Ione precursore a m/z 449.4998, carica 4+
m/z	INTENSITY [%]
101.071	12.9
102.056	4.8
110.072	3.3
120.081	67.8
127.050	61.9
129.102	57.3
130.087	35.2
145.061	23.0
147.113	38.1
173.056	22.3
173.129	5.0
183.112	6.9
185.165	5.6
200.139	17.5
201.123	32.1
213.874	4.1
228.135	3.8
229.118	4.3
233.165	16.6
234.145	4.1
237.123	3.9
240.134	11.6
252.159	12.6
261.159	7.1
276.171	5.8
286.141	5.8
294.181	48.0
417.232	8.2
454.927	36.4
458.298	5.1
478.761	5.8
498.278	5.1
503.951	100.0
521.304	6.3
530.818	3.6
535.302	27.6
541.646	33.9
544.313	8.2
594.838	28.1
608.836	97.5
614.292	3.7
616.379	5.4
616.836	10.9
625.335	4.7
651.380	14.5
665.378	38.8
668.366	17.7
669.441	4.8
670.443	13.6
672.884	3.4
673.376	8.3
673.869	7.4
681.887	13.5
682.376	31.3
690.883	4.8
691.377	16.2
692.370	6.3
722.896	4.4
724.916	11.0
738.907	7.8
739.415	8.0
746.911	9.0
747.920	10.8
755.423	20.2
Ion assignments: [(147.113, "y1"), (294.181, "y2"), (417.232, "y11 3+"), (681.887, "y12 2+"), (454.927, "y12 3+"), (755.423, "y13 2+"), (503.951, "y13 3+"), (541.646, "y14 3+"), (173.056, "b2"), (286.141, "b3"), (129.102, "y1-H2O"), (130.087, "y1-NH3"), (276.171, "y2-H2O"), (616.836, "y11-NH3 2+"), (672.884, "y12-H2O 2+"), (673.376, "y12-NH3 2+"), (746.911, "y13-NH3 2+"), (145.061, "a2"), (201.123, "int. DI-CO"), (229.118, "int. DI"), (233.165, "int. IF-CO"), (261.159, "int. IF"), (102.056, "imm(E)"), (120.081, "imm(F)")]
Candidate sequences:
- GDIFLVRGGMRAVEFK, probability 90%
Chemical formula: C81H131N23O21S | Monoisotopic mass: 1793.9611 Da | Share of listed intensity explained: 53% | Cleavages seen: 6 of 15 | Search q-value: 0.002 | Protein match: Transitional endoplasmic reticulum ATPase (Vcp, Q01853) | Location: 149-164 | Taxon: Mus musculus | Measured neutral mass: 1793.970 Da | Stretches of unproven order: G1-D2, V6-E14

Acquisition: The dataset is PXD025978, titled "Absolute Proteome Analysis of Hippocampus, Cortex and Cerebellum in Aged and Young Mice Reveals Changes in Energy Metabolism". Species of origin: Mus musculus. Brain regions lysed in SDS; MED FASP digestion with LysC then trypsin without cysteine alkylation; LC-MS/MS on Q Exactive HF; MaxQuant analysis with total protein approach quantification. Experimental condition: strain: C57BL/10J; extract: SDS lysate, MED FASP LysC and trypsin digest. Protein cleavage by trypsin. Instrument used: Q Exactive HF. Fragmentation used: HCD.